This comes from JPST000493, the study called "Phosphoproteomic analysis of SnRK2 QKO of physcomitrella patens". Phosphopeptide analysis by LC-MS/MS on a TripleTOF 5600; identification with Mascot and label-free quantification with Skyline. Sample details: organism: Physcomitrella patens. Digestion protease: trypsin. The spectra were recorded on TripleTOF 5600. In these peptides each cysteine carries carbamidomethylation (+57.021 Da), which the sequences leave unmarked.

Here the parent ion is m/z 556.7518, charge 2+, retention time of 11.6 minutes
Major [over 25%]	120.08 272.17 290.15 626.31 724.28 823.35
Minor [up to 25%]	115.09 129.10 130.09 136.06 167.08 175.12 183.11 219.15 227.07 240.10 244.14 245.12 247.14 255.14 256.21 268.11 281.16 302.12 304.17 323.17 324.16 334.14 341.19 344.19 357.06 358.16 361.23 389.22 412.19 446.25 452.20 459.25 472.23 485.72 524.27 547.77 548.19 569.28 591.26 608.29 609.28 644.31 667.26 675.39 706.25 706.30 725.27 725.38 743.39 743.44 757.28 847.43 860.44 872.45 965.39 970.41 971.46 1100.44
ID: AAFVGPMS(ph)PR (confident)
Modifications: phosphorylation on S8
Formula: C46H74N13O15PS
Calculated monoisotopic mass: 1111.4886 Da
Precursor error: +0.4 ppm
Cleavages seen: 6 of 9
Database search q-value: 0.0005
Order taken from the database: P6-S8
Fragment annotation:
mz,ion
175.12,y1
272.17,y2
667.26,y5
334.14,y5(2+)
724.28,y6
823.35,y7
970.41,y8
485.72,y8(2+)
290.15,b3
389.22,b4
446.25,b5
255.14,y2-NH3
341.19,y3-H3PO4
472.23,y4-H3PO4
569.28,y5-H3PO4
626.31,y6-H3PO4
725.38,y7-H3PO4
872.45,y8-H3PO4
115.09,a2
361.23,a4
219.15,int(FV-CO)
247.14,int(FV)
304.17,int(FVG)
120.08,imm F